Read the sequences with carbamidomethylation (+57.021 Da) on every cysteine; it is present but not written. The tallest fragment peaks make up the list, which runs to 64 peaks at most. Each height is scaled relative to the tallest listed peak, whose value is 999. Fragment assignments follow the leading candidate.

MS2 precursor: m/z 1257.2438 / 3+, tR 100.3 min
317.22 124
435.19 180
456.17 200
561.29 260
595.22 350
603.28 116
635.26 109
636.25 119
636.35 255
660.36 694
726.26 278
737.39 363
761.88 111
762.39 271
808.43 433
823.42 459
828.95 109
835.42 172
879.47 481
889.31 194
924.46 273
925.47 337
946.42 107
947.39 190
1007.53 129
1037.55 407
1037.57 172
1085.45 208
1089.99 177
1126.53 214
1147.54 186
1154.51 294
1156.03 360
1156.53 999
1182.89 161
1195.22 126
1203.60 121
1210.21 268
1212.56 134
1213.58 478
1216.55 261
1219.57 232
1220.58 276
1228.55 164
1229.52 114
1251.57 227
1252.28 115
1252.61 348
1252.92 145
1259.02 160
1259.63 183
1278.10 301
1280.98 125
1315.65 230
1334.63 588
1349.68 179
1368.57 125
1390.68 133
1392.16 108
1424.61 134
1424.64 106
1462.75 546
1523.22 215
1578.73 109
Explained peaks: y3 +GLK 317.22, y5 +ED 561.29, y6 +V 660.36, y7 +Y 823.42, y8 +T 924.46, y9 +L 1037.55, y11 +DY 1315.65, y23^2+ 1390.68, b4 435.19, b5 +C 595.22, b6 +M 726.26, b7 +Y 889.31, b10 +TLL 1216.55, b19^2+ 1154.51, b9-H2O 1085.45, prec-NH3^3+ 1251.57
Shortlist: {"AAYECMYTLLDTCLDKLDMFDYLTYVEDGLK": 0.90}
Precursor mass error: +3.6 ppm | Share of listed intensity explained: 29% | Bond coverage: 14 of 30 | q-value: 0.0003 | Measured neutral mass: 3768.710 Da | Residues the ladder does not order: A1-E4, D11-M19, D21-Y22, E27-D28, G29-K31

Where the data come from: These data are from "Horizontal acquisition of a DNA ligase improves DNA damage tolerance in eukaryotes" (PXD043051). organism=Adineta vaga. Digestion enzyme: trypsin. Analysis was carried out on timsTOF Pro.